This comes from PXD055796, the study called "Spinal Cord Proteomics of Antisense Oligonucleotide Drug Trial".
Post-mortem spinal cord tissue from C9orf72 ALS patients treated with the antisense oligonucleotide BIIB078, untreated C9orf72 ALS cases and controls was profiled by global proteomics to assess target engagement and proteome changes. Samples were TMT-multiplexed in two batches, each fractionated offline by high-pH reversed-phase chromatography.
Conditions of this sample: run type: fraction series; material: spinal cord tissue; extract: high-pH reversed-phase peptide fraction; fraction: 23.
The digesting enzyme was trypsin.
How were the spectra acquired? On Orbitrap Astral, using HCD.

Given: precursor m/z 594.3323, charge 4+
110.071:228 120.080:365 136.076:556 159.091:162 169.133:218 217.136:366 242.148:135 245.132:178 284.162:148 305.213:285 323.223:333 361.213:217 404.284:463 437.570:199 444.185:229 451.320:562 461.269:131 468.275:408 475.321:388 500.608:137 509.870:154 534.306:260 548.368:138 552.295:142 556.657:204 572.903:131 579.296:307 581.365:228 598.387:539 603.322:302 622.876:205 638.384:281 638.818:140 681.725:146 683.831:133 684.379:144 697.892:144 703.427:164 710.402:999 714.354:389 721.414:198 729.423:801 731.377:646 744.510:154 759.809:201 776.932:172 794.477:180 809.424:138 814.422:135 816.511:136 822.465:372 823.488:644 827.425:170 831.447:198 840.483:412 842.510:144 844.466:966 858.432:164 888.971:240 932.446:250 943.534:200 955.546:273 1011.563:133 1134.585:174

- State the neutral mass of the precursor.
  2373.300 Da [(m/z − 1.00728) × 4].

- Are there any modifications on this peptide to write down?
  Yes, this peptide carries a TMTpro tag on the N-terminus and a TMTpro tag on K14.

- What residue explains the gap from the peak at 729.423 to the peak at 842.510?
  Subtraction gives 113.087, which matches the residue mass of leucine or isoleucine (L/I) (113.084).

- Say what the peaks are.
  110.071 (imm H), 120.080 (imm F), 136.076 (imm Y), 305.213 (tag ion), 451.320 (y1), 468.275 (b1), 581.365 (b2), 598.387 (y2), 710.402 (b3), 729.423 (y3), 823.488 (b4), 842.510 (y4), 888.971 (b12(2+))

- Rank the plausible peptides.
  [TMTpro]-YIELMIVNDHLMFK[TMTpro]
ID confidence: high, 99%
Also possible: -

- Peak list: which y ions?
  y1, y2, y3 and y4.

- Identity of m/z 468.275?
  The ion b1 accounts for m/z 468.275: the first residue (Y), charge 1+.

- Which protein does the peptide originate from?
  Disintegrin and metalloproteinase domain-containing protein 22 (ADAM22, Q9P0K1), residues 240 to 253.

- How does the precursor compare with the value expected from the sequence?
  We calculate m/z 594.3344, so the error is -3.6 ppm.